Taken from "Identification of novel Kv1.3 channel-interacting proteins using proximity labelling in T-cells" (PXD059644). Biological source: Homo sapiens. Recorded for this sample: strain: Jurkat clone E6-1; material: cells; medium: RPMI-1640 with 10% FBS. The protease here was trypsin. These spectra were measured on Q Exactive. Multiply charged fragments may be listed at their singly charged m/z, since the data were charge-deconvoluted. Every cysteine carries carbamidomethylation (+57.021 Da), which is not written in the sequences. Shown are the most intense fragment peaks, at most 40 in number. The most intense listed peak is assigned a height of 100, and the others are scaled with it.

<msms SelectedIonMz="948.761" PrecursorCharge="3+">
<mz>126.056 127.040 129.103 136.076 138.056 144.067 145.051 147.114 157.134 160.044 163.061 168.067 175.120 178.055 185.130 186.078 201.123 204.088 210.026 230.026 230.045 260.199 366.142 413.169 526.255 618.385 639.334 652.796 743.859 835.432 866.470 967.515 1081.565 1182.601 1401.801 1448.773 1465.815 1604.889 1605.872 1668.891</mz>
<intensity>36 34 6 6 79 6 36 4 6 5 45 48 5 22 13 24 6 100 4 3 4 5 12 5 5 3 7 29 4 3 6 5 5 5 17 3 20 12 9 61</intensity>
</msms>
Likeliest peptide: LAVTN(HexNAc2Hex6)TTM(ox)TGTVLK (90%)
Molecular formula: C114H198N18O62S; Explained intensity: 59%; Backbone bonds with an ion: 8 of 13; Observed mass: 2843.261 Da
Matched peaks: y1 147.114; y2 260.199; y6 618.385; y8 866.470; y9 967.515; y10 1081.565; y11 1182.601; b2 185.130; y1-H2O 129.103; a2 157.134; HexNAc fragment oxonium 138.056; HexNAc fragment oxonium 144.067; HexNAc-2H2O oxonium 168.067; HexNAc-H2O oxonium 186.078; HexNAc oxonium 204.088; HexHexNAc oxonium 366.142; Y0 1465.815; Y1 1668.891; internal VT 201.123